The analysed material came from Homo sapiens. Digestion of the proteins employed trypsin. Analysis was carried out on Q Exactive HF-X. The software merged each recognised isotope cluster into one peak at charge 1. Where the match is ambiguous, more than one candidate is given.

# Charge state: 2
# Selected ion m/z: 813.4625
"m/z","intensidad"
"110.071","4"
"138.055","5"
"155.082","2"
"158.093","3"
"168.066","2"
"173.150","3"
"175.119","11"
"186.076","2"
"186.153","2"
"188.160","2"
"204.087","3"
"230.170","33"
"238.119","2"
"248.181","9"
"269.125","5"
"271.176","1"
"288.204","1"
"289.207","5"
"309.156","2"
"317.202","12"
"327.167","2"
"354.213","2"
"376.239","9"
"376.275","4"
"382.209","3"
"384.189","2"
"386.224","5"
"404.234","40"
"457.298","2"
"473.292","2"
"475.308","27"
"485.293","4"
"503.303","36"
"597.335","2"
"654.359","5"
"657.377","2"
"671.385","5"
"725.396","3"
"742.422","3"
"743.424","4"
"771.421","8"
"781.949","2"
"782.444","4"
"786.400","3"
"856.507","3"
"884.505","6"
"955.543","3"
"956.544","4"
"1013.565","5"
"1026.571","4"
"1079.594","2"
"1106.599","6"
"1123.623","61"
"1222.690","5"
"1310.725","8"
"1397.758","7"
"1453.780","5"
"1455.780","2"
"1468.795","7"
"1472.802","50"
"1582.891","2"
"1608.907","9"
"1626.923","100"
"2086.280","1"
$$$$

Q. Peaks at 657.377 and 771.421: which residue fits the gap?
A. The distance between the peaks is 114.044, which fits the residue mass of asparagine (N), 114.043.

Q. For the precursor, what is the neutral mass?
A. In daltons, 1624.910, from (m/z − 1.00728) × 2.

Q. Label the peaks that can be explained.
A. PG internal (155.082); y1-NH3 (158.093); y1 (175.119); tag ion (230.170); PGN internal (269.125); y2-NH3 (271.176); y2 (288.204); a1 (289.207); PTQ-H2O internal (309.156); b1 (317.202); PTQ internal (327.167); a2 (376.239); PGNL internal (382.209); GPTQ internal (384.189); b2-H2O (386.224); b2 (404.234); a3 (475.308); b3-H2O (485.293); b3 (503.303); y5-NH3 (597.335); y6-NH3 (654.359); b5 (657.377); y6 (671.385); y7-NH3 (725.396); y7 (742.422); a6 (743.424); b6 (771.421); a7 (856.507); b7 (884.505); b8 (955.543); y10 (1026.571); y11-NH3 (1106.599); y11 (1123.623); y12 (1222.690)

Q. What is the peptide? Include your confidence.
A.
#1 (+229.16)-SSVPGNLAGPTQLR: 0.99

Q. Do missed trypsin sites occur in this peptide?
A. It has none.

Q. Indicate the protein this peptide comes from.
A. Desmoglein-3 (DSG3, P32926), residues 970 to 983.

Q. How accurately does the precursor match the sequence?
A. The calculated m/z equals 813.4623; accordingly, the error equals +0.3 ppm.

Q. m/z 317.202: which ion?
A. The ion at m/z 317.202 is b1, corresponding to the first residue (S), charge 1+.